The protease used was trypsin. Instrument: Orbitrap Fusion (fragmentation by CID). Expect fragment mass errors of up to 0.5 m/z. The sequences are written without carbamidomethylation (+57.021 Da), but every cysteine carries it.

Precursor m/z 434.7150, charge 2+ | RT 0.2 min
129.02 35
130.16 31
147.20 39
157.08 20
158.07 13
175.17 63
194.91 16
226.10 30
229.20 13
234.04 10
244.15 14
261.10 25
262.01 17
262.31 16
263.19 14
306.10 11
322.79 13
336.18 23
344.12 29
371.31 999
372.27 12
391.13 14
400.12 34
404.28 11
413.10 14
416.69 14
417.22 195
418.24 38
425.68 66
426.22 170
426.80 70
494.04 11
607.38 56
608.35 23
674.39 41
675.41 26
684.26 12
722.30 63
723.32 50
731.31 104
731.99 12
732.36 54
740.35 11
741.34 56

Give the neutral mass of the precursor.
Neutral mass = 2 × (m/z − 1.00728) = 867.415 Da.

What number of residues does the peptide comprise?
9 residues in total.

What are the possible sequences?
HGGNAGLDK
Confidence: 98%

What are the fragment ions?
y1 147.20, b7 607.38, b7 M+1 608.35, y7 674.39, b8 722.30, y8 731.31

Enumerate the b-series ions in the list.
b7 and b8.